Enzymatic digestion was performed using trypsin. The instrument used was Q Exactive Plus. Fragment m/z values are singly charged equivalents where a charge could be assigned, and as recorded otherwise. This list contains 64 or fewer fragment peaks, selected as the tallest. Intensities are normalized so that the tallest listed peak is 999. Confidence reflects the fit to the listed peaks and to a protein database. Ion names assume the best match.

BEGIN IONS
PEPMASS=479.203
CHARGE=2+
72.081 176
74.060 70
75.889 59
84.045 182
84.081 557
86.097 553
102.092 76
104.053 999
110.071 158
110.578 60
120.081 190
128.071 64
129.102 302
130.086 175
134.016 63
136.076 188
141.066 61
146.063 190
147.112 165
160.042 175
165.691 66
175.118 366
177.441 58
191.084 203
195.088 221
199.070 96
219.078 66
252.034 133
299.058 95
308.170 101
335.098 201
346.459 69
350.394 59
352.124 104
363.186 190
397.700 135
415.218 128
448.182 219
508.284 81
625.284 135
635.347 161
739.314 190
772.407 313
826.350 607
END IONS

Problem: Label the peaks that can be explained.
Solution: 147.112 y1 +K, 363.186 y3 +SE, 625.284 y5 +FD, 739.314 y6 +N, 826.350 y7 +S, 219.078 b2 +MS, 129.102 y1-H2O, 130.086 y1-NH3, 191.084 a2, 84.045 imm(E-H2O), 84.081 imm(K-NH3), 104.053 imm(M), 120.081 imm(F)

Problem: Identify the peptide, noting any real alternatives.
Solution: {"MSNFDSEK": 0.99}

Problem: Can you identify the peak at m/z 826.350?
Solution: The peak at m/z 826.350 belongs to y7, i.e. the last 7 residues (SNFDSEK), charge 1+.

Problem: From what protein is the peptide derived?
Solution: Glutathione hydrolase proenzyme (SAMN05444388_11428, A0A1M5UKB5), residues 342 to 349.